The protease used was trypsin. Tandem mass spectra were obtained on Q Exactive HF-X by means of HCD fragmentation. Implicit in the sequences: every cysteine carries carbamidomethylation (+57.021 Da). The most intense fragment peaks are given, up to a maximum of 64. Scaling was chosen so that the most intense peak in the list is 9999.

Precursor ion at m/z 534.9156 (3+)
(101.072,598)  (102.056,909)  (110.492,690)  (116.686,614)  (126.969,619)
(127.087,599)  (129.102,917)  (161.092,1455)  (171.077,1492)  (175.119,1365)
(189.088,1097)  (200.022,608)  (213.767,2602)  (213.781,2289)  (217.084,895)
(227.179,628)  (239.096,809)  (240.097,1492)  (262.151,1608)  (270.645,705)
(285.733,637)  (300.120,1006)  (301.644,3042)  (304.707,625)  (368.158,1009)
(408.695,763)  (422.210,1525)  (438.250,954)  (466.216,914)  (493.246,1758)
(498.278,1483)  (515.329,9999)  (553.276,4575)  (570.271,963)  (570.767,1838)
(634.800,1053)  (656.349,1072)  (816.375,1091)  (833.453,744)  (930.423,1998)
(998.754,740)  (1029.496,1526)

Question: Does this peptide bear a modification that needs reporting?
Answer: Modifications to report: none.

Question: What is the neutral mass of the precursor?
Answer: (m/z − 1.00728) × 3 = 1601.725 Da.

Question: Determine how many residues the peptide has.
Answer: Residue count: 14.

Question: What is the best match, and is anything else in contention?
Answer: TSEQQVNCGTHVSR
Assignment confidence: near certain, 99%
Next best: none close

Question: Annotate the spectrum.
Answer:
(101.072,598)[Imm-Q]  (102.056,909)[Imm-E]  (110.492,690)[?]  (116.686,614)[?]  (126.969,619)[?]
(127.087,599)[?]  (129.102,917)[?]  (161.092,1455)[a2]  (171.077,1492)[b2-H2O]  (175.119,1365)[y1]
(189.088,1097)[b2]  (200.022,608)[?]  (213.767,2602)[?]  (213.781,2289)[?]  (217.084,895)[?]
(227.179,628)[?]  (239.096,809)[?]  (240.097,1492)[?]  (262.151,1608)[y2]  (270.645,705)[?]
(285.733,637)[?]  (300.120,1006)[b3-H2O]  (301.644,3042)[?]  (304.707,625)[?]  (368.158,1009)[?]
(408.695,763)[y7(2+)]  (422.210,1525)[?]  (438.250,954)[?]  (466.216,914)[?]  (493.246,1758)[?]
(498.278,1483)[y4]  (515.329,9999)[?]  (553.276,4575)[?]  (570.271,963)[y10-H2O(2+)]  (570.767,1838)[y10-NH3(2+)]
(634.800,1053)[y11-NH3(2+)]  (656.349,1072)[y6]  (816.375,1091)[y7]  (833.453,744)[?]  (930.423,1998)[y8]
(998.754,740)[?]  (1029.496,1526)[y9]